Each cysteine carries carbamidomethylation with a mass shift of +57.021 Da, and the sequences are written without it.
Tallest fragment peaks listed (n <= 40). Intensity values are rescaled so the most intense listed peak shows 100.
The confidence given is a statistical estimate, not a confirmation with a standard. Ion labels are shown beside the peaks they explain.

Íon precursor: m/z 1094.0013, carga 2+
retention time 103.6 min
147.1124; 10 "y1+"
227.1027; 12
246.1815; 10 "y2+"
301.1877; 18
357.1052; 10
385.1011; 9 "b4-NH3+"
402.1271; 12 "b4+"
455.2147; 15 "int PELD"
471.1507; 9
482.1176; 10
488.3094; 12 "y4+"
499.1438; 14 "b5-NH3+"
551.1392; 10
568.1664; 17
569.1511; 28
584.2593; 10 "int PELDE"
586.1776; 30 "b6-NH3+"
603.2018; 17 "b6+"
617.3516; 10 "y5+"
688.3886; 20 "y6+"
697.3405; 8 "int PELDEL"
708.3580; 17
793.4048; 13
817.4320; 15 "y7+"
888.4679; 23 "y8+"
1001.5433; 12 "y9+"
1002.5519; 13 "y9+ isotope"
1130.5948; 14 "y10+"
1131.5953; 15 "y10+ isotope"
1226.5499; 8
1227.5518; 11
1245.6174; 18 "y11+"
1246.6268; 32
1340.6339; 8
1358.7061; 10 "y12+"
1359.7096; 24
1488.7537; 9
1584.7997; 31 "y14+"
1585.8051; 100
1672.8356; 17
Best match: N[+0.9840]GDNNSPELDELAEAEELVK (prob. 75%); else NGDN[+0.9840]NSPELDELAEAEELVK (prob. 20%)
Protein's organism: Pisum sativum

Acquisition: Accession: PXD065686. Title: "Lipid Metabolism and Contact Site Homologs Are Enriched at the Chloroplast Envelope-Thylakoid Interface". The sample was sourced from Lathyrus oleraceus. Sample details: material: chloroplast membrane fraction; extract: sucrose gradient membrane fraction, in-gel tryptic digest. Digest: trypsin. Source instrument: Orbitrap Eclipse.